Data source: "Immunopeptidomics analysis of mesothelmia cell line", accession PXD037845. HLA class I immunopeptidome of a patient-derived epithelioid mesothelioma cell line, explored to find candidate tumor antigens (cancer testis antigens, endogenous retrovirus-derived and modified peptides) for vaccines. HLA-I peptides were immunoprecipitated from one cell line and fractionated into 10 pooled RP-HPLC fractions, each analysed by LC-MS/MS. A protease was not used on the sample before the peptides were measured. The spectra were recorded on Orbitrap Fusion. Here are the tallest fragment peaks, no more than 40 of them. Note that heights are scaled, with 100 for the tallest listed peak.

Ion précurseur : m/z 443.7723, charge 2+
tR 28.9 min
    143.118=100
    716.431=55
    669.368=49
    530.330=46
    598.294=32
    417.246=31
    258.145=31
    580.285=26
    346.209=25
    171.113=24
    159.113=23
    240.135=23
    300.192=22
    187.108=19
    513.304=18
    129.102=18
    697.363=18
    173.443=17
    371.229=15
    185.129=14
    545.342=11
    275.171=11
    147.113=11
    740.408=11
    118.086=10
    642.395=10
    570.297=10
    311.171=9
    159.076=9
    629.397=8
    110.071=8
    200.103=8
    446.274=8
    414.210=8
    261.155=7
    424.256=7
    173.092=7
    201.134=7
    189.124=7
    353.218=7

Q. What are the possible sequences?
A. AVSVLAAQK
Conf.: 95%

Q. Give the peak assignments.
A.
143.118	a2
716.431	y7
530.330	y5
417.246	y4
258.145	b3
346.209	y3
171.113	b2
159.113	int. VS-CO
240.135	b3-H2O
300.192	int. SVL
187.108	int. VS
513.304	y5-NH3
129.102	y1-H2O
371.229	int. SVLA
185.129	int. LA
275.171	y2
147.113	y1
629.397	y6
200.103	int. AQ